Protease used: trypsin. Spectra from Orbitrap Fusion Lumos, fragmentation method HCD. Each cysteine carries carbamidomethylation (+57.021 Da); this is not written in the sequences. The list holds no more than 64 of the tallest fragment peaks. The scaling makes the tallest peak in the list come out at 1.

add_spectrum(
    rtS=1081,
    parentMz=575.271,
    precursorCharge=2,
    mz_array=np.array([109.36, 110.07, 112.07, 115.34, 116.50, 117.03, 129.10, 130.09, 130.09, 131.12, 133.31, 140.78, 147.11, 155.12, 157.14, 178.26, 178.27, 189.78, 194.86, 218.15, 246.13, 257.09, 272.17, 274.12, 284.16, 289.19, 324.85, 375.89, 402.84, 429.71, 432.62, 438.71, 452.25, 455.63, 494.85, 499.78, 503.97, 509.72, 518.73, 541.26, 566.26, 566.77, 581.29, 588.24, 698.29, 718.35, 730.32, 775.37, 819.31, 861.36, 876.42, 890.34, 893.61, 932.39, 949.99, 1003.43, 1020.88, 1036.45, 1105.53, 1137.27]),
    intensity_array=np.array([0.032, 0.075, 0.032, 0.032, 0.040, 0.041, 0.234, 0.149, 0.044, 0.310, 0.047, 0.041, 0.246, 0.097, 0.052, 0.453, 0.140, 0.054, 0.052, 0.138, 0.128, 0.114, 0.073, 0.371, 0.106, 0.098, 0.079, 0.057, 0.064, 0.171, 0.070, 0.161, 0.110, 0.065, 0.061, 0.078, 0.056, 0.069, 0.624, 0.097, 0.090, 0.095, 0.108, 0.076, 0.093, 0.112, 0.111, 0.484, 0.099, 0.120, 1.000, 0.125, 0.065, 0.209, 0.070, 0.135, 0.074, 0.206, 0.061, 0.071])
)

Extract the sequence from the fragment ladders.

The precursor's neutral mass is 1148.527 Da, given m/z 575.271 and charge 2+.

y series, reading in from the C-terminus, initial value water plus a proton (19.018):
y1 147.11: +128.09 = K
y2 218.15: +71.04 = A
y3 289.19: +71.04 = A
y4 452.25: +163.06 = Y
y5 581.29: +129.04 = E
y6 718.35: +137.06 = H
y7 775.37: +57.02 = G
y8 876.42: +101.05 = T
y9 1036.45: +160.03 = C(+57.02)
From the last y ion to the whole peptide (MH+): 113.08 = L/I

b fragments, read from the N-terminus, starting with one proton (1.007):
b2 274.12: +273.11 = a gap consistent with C(+57.02) + L/I, or S + W
b 698.29: +424.17 = residues not identified by this step
b 861.36: +163.07 = Y
b 932.39: +71.03 = A
b 1003.43: +71.04 = A
Delta mass, final b ion to full peptide (MH+ minus water): 128.09 = K

Matched peptide: LCTGHEYAAK. Calculated mass: 1148.528 Da. The masses do not tell L from I, so that choice is not read from the ladders.

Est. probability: 99%
Annotation: 110.07: imm H | 129.10: y1-H2O | 130.09: y1-NH3 | 147.11: y1 | 218.15: y2 | 246.13: a2 | 274.12: b2 | 289.19: y3 | 429.71: y8-H2O 2+ | 438.71: y8 2+ | 452.25: y4 | 509.72: y9-H2O 2+ | 518.73: y9 2+ | 566.26: prec-H2O 2+ | 566.77: prec-H2O 2+ isotope | 581.29: y5 | 698.29: b6 | 718.35: y6 | 775.37: y7 | 861.36: b7 | 876.42: y8 | 932.39: b8 | 1003.43: b9 | 1036.45: y9